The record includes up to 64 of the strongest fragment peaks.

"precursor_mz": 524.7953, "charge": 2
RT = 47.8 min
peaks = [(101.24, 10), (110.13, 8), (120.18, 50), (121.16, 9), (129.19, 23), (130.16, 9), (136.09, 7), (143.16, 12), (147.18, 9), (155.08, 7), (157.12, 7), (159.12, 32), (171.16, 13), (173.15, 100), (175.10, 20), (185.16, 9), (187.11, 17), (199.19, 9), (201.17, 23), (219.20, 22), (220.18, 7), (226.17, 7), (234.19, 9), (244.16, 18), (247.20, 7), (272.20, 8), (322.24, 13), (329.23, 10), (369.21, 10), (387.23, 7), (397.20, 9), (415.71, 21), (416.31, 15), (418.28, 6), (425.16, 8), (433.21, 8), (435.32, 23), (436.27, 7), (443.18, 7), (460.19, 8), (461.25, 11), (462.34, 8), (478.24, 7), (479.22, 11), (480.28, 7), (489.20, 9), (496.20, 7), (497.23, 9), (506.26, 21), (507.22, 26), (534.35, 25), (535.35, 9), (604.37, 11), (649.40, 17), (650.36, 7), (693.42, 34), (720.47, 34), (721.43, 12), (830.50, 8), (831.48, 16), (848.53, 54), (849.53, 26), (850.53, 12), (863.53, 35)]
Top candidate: TVQADVLFR
How sure: 99%
Next best: n/a
Modified residues: none
Chemical formula: C47H77N13O14
Matched intensity: 47%
Backbone bonds with an ion: 7 of 8
From protein: Dynein heavy chain, putative (Tb11.02.0760, Q386I6)
Protein positions: 4360-4368
Taxon: Trypanosoma brucei
Measured neutral mass: 1047.576 Da
Residues the ladder does not order: T1-V2
Annotated peaks: {"120.18": "Imm-F", "157.12": "y1-H2O", "173.15": "a2", "175.10": "y1", "201.17": "b2", "322.24": "y2", "329.23": "b3", "418.28": "y3-NH3", "435.32": "y3", "436.27": "y3 isotope", "497.23": "b5-H2O", "534.35": "y4", "535.35": "y4 isotope", "649.40": "y5", "650.36": "y5 isotope", "720.47": "y6", "721.43": "y6 isotope", "830.50": "y7-H2O", "831.48": "y7-NH3", "848.53": "y7", "849.53": "y7 isotope"}

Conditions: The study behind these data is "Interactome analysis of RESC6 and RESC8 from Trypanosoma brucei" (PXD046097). Species: Trypanosoma brucei. Conditions of this sample: strain: procyclic form 29-13; material: mitochondrial extract; extract: streptavidin pulldown of biotinylated proteins; genotype: RESC6-TurboID, RESC14 RNAi. Protease for the digest: trypsin. Run on Orbitrap Fusion Lumos, fragmented with HCD. MS2 resolution: low (0.5 m/z tolerance).